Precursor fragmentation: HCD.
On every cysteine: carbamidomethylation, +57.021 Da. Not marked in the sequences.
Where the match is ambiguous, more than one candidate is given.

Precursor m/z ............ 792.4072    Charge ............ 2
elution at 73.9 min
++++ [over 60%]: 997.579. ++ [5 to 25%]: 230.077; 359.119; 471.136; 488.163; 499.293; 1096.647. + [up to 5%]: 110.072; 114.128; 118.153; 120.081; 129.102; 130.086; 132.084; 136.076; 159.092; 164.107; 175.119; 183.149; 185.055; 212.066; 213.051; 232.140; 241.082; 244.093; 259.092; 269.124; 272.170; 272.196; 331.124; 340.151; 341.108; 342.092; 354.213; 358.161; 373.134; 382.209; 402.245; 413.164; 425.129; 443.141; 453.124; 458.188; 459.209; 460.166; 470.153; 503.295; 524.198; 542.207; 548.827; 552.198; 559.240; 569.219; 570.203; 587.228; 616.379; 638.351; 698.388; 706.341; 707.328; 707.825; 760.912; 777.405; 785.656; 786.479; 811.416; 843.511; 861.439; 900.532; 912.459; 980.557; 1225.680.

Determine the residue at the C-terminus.
R, that is, arginine.

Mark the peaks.
175.119 y1 +R
232.140 y2 +G
402.245 y4 +GI
503.295 y5 +T
616.379 y6 +I
786.479 y8 +GI
843.511 y9 +G
900.532 y10 +G
997.579 y11 +P
499.293 y11(2+)
1096.647 y12 +V
548.827 y12(2+)
1225.680 y13 +E
230.077 b2 +DN
359.119 b3 +E
488.163 b4 +E
587.228 b5 +V
980.557 y11-NH3
212.066 b2-H2O
213.051 b2-NH3
341.108 b3-H2O
342.092 b3-NH3
470.153 b4-H2O
471.136 b4-NH3
569.219 b5-H2O
570.203 b5-NH3
331.124 a3
460.166 a4
559.240 a5
241.082 internal EE-H2O
244.093 internal NE
259.092 internal EE
269.124 internal PGGG
340.151 internal EEV-H2O
358.161 internal EEV
373.134 internal NEE
382.209 internal PGGGI

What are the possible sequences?
DNEEVPGGGIITGIGR
Certainty: very high
Runners-up: none found

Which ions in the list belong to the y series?
y1, y2, y4, y5, y6, y8, y9, y10, y11, y12 and y13.

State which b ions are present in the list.
b2, b3, b4 and b5.

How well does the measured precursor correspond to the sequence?
Error +3.0 ppm vs. calculated m/z 792.4048.

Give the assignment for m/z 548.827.
Ion y12(2+) is the peak at m/z 548.827: the last 12 residues (VPGGGIITGIGR), charge 2+.